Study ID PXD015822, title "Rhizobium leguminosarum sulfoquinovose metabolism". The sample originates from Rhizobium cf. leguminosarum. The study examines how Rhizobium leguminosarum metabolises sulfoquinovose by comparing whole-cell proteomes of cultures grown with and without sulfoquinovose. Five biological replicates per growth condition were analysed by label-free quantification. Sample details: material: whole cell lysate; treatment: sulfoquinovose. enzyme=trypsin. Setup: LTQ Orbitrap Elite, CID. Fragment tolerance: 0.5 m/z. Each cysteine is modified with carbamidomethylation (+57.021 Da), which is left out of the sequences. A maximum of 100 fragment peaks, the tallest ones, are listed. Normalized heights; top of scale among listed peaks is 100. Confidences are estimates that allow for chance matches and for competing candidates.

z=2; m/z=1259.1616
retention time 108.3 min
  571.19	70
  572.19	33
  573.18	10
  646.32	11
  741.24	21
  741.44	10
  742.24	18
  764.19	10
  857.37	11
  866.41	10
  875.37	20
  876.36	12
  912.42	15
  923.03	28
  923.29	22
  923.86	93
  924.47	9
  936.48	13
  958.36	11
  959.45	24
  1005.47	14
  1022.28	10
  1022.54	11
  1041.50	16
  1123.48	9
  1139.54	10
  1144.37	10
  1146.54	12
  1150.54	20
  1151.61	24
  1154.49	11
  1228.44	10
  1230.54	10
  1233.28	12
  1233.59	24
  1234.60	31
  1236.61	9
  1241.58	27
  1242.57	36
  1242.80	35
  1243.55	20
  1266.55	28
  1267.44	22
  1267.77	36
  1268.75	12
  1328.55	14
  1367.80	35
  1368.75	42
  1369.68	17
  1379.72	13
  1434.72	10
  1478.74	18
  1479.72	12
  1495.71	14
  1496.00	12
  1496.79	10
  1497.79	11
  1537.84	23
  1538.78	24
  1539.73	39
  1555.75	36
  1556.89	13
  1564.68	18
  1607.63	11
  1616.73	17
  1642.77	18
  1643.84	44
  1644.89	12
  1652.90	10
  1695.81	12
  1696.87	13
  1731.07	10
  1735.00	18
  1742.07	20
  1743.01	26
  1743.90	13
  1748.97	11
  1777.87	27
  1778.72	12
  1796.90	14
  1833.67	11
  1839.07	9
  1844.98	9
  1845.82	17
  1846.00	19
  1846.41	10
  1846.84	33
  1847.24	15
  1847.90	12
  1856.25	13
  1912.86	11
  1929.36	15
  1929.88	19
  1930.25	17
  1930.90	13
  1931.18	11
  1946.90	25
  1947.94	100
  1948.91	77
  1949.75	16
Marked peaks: 571.19 [y5], 741.24 [y7], 1266.55 [y12], 1367.80 [y13], 1495.71 [y14], 1642.77 [y15], 875.37 [b9], 1022.54 [b10], 1150.54 [b11], 1833.67 [b18], 1946.90 [b19], 646.32 [b7-NH3], 857.37 [b9-H2O], 1005.47 [b10-NH3], 1233.59 [b12-H2O], 1234.60 [b12-NH3], 1929.88 [b19-NH3], 1151.61 [y21^2 or y11-H2O], 572.19 [y5 iso1], 876.36 [b9 iso1], 1267.44 [y12 iso1]
Candidate: SGAQATFIVFQTPEEGIGIPVDLK [strong, 90%]
Mods: none | Calculated monoisotopic mass: 2516.3163 Da | Error: -3.0 ppm | Intensity explained: 24% | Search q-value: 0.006 | Stretches of unproven order: S1-V9, P13-I17, P20-K24